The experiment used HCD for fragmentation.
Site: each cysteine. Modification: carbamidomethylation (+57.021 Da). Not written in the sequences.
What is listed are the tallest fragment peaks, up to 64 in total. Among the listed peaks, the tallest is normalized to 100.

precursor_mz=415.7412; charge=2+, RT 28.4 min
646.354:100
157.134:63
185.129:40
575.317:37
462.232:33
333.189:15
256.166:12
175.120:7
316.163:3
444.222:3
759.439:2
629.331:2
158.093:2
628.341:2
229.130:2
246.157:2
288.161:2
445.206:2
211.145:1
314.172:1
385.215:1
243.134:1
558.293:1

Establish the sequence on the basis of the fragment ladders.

In neutral form, the 2+ precursor at m/z 415.7412 has a mass of 829.468 Da.

y series | from C-terminus | start H2O + H+ (19.018):
y1 175.120: +156.102 = R
y2 246.157: +71.037 = A
y3 333.189: +87.032 = S
y4 462.232: +129.043 = E
y5 575.317: +113.085 = L/I
y6 646.354: +71.037 = A
y7 759.439: +113.085 = L/I
Gap from the last y ion to MH+: 71.04 = A

b ions read from the N-terminal end; the starting point is a proton (1.007):
b2 185.129: +184.122 = a mass that would fit A + L/I
b3 256.166: +71.037 = A

Matched peptide: ALALESAR. Calculated mass: 829.466 Da. Caveat: nothing in these steps tells L from I.

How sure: 99%
Ion assignments: 157.134 [a2+]; 158.093 [y1-NH3+]; 175.120 [y1+]; 185.129 [b2+]; 229.130 [y2-NH3+]; 243.134 [LE internal]; 246.157 [y2+]; 256.166 [b3+]; 288.161 [y5++]; 314.172 [ALE internal]; 316.163 [y3-NH3+]; 333.189 [y3+]; 444.222 [y4-H2O+]; 445.206 [y4-NH3+]; 462.232 [y4+]; 558.293 [y5-NH3+]; 575.317 [y5+]; 628.341 [y6-H2O+]; 629.331 [y6-NH3+]; 646.354 [y6+]; 759.439 [y7+]